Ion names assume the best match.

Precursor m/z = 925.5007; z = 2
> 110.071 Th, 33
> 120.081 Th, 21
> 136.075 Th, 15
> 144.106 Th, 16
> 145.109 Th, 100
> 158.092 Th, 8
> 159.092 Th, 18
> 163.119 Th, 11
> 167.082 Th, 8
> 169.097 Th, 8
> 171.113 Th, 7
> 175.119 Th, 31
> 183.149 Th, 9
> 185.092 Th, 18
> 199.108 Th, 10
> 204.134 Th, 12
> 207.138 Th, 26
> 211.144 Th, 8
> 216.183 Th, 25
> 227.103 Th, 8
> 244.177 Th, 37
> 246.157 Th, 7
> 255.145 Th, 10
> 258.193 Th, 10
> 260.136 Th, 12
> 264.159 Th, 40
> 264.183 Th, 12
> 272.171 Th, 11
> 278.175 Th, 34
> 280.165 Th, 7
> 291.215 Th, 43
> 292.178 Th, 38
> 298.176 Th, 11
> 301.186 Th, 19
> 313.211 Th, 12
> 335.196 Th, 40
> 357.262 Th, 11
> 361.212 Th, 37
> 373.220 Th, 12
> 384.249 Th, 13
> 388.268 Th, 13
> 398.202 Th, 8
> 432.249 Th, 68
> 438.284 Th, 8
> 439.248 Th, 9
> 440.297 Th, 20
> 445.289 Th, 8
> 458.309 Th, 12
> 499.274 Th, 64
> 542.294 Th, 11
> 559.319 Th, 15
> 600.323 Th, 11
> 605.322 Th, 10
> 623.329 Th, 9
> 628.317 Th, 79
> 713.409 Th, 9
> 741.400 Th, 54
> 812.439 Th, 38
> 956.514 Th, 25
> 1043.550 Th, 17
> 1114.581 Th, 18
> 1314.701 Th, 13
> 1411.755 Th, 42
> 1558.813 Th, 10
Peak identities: {"imm(F)": 120.081, "tag ion": 145.109, "y(1)-17": 158.092, "y(1)": 175.119, "a(1)": 264.183, "PSL-18 internal": 280.165, "b(1)": 292.178, "PSL internal": 298.176, "PTAQ internal": 398.202, "b(2)": 439.248, "y(5)-17": 542.294, "y(5)": 559.319, "b(4)-18": 605.322, "b(4)": 623.329, "y(9)": 956.514, "y(10)": 1043.550, "y(11)": 1114.581, "y(13)": 1314.701, "y(14)": 1411.755, "y(15)": 1558.813}
Likeliest peptide: [iTRAQ4plex]-FFPSLASPTAQPLSSR
P(correct): 0.99
Modified residues: an iTRAQ 4-plex tag on the N-terminus
Theoretical neutral mass: 1848.9856 Da
Matched intensity: 30%
Backbone bonds with an ion: 9 of 15
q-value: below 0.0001
Organism: Mus musculus
Neutral mass: 1848.987 Da

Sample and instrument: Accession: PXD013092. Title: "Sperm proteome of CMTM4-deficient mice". Taxon: Mus musculus. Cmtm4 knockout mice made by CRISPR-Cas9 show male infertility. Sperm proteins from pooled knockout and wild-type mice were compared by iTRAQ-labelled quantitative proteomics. The digesting enzyme was trypsin. Instrument for these spectra: Q Exactive.